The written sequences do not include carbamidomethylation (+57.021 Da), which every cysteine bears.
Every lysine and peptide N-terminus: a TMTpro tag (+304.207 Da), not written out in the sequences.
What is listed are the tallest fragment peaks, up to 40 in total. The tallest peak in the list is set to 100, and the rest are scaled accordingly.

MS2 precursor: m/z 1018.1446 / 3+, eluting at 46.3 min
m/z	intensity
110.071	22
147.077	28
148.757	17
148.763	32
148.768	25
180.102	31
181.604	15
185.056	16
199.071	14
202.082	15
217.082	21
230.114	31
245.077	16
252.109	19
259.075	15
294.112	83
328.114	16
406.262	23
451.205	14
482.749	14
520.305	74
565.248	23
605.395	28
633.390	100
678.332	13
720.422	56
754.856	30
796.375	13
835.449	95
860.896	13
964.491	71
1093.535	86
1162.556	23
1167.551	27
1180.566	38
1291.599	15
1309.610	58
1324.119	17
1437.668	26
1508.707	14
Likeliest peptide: TNISDEESEQATEMLVHNAQNLM[Oxidation]Q, probability 0.98
Modified residues: oxidation on M23 | Bonds covered: 13 of 23 | Source protein: Vinculin (Vcl, Q64727) | Position in protein: 1009-1032 | Taxon: Mus musculus | Observed mass: 3051.412 Da | Specificity: one end was not made by the enzyme | Residues whose order the peaks leave open: T12-L22
Fragment annotation: y1 at 147.077; y2 at 294.112; b1 at 406.262; b2 at 520.305; b3 at 633.390; b4 at 720.422; b5 at 835.449; b6 at 964.491; b7 at 1093.535; b8 at 1180.566; b9 at 1309.610; b10 at 1437.668; b11 at 1508.707; y2-CH4SO at 230.114; b8-H2O at 1162.556; b9-H2O at 1291.599; a3 at 605.395; ES-H2O internal at 199.071; ES internal at 217.082; DE internal at 245.077; HN internal at 252.109; HNAQ internal at 451.205; immonium H at 110.071

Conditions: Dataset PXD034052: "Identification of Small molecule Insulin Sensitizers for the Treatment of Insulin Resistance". Sample species: Mus musculus. The study develops a luminescence-based high-throughput assay for GLUT4 translocation and identifies a small-molecule insulin sensitizer that acts through Unc119 proteins, independently of PPAR. Proteomics samples were TMTpro 16-plex labelled, pooled and fractionated, so each run holds a mix of conditions. The proteins underwent trypsin digestion. Spectra were recorded on Orbitrap Eclipse using HCD fragmentation.